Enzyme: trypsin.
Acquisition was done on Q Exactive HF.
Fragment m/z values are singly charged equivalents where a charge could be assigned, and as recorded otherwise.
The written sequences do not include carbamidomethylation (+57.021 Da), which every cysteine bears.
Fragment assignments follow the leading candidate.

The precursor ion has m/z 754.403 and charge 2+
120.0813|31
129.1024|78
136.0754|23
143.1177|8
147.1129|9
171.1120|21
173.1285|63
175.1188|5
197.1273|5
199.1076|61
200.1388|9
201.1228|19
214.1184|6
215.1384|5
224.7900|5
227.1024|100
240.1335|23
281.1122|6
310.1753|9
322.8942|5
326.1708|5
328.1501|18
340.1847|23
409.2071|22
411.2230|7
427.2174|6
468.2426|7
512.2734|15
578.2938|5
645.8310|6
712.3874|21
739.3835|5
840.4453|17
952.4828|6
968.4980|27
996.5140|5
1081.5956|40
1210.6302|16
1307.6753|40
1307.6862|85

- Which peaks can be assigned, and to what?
  y1 = 147.1129, y2 = 310.1753, y3 = 411.2230, y4 = 512.2734, y6 = 712.3874, y7 = 840.4453, y8 = 968.4980, y9 = 1081.5956, y10 = 1210.6302, y11 = 1307.6862, b2 = 201.1228, b4 = 427.2174, y1-H2O = 129.1024, y11-NH3^2+ = 645.8310, b4-H2O = 409.2071, a2 = 173.1285, int(LT-H2O) = 197.1273, int(PE-CO) = 199.1076, int(LT) = 215.1384, int(PE) = 227.1024, int(IPE) = 340.1847, int(PELQ) = 468.2426, immonium Y = 136.0754

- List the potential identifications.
  SIPELQQSLTTYK, probability 99%

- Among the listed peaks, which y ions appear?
  y1, y2, y3, y4, y6, y7, y8, y9, y10 and y11.

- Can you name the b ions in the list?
  b2 and b4.